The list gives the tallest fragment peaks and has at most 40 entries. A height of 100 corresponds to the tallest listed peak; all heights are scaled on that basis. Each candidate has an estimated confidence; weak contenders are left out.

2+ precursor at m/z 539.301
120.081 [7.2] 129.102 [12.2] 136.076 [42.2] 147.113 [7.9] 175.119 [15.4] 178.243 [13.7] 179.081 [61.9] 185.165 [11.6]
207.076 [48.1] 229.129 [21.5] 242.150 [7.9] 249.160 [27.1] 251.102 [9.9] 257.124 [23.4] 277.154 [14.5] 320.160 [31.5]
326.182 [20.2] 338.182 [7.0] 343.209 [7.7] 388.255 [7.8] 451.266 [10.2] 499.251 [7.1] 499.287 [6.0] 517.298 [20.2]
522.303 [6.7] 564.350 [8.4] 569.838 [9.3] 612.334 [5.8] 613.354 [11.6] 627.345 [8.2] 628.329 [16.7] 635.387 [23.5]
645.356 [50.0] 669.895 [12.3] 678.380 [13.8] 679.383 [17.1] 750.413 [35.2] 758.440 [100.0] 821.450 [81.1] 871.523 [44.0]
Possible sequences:
#1 (carb)-YLLQEQLK 0.90
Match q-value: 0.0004 | Protein: Lon protease homolog, mitochondrial (LONP1, P36776) | Protein positions: 394-401 | Organism: Homo sapiens
What each peak is: y1-H2O+ (129.102) | imm. Y (136.076) | y1+ (147.113) | a1+ (179.081) | b1+ (207.076) | internal-LQ (242.150) | b2+ (320.160) | y3+ (388.255) | internal-LQEQ (499.251) | y4-H2O+ (499.287) | y4+ (517.298) | y5-H2O+ (627.345) | y5-NH3+ (628.329) | y5+ (645.356) | y6+ (758.440) | y7+ (871.523)

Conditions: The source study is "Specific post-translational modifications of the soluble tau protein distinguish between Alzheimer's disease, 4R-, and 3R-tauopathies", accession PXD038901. The sample was obtained from Homo sapiens. Conditions of this sample: material: post mortem brain cortex. The proteins were cleaved with trypsin. Instrument and fragmentation method: Orbitrap Fusion Lumos, HCD.